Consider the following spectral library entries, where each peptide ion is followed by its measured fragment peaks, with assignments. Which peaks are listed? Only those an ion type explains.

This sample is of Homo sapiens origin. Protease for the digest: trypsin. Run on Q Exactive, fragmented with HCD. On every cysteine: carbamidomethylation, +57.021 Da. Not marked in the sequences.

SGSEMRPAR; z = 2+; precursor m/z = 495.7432
102.055 ... 0.05 (immonium E)
112.087 ... 0.15 (immonium R-NH3)
117.066 ... 0.19 (a2)
141.102 ... 0.06 (int. PA-CO)
145.061 ... 0.40 (b2)
157.108 ... 0.06 (y1-H2O)
158.092 ... 0.08 (y1-NH3)
169.097 ... 0.05 (int. PA)
175.119 ... 0.81 (y1)
189.087 ... 0.08 (int. SE-CO)
199.071 ... 0.07 (int. SE-H2O)
204.098 ... 0.06 (a3)
214.082 ... 0.12 (b3-H2O)
217.082 ... 0.17 (int. SE)
232.093 ... 0.23 (b3)
250.158 ... 0.05 (y4 2+)
307.165 ... 0.05 (y5-NH3 2+)
315.679 ... 1.00 (y5 2+)
325.198 ... 0.06 (y3-H2O)
326.182 ... 0.15 (y3-NH3)
343.125 ... 0.18 (b4-H2O)
343.209 ... 0.82 (y3)
361.135 ... 0.14 (b4)
380.200 ... 0.06 (y6 2+)
415.203 ... 0.14 (y7-NH3 2+)
423.716 ... 0.12 (y7 2+)
443.714 ... 0.05 (y8-NH3 2+)
452.226 ... 0.13 (y8 2+)
482.283 ... 0.32 (y4-NH3)
486.737 ... 0.44 (parent-H2O 2+)
487.232 ... 0.30 (parent-NH3 2+)
613.323 ... 0.72 (y5-NH3)
620.280 ... 0.09 (a6)
648.276 ... 0.33 (b6)
742.365 ... 0.35 (y6-NH3)
788.370 ... 0.34 (a8)
816.365 ... 0.35 (b8)
829.397 ... 0.31 (y7-NH3)
886.419 ... 0.18 (y8-NH3)
Confidence: very strong, 99%

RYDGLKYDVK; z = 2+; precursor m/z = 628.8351
129.102 ... 0.52 (y1-H2O)
130.086 ... 0.17 (y1-NH3)
136.076 ... 0.17 (immonium Y)
147.113 ... 0.42 (y1)
228.171 ... 0.07 (y2-H2O)
246.181 ... 0.61 (y2)
361.208 ... 0.10 (y3)
435.198 ... 0.25 (b3)
439.730 ... 0.08 (b7-H2O 2+)
506.248 ... 0.46 (b8 2+)
524.273 ... 0.08 (y4)
541.785 ... 0.30 (y9-H2O 2+)
555.782 ... 0.13 (b9 2+)
577.308 ... 0.08 (a5)
605.303 ... 0.25 (b5)
620.328 ... 0.14 (parent-NH3 2+)
733.398 ... 0.25 (b6)
822.471 ... 0.07 (y7)
868.468 ... 0.08 (a7)
896.469 ... 0.08 (b7)
994.464 ... 0.10 (b8-NH3)
1011.488 ... 1.00 (b8)
1110.556 ... 0.14 (b9)
Confidence: very strong, 99%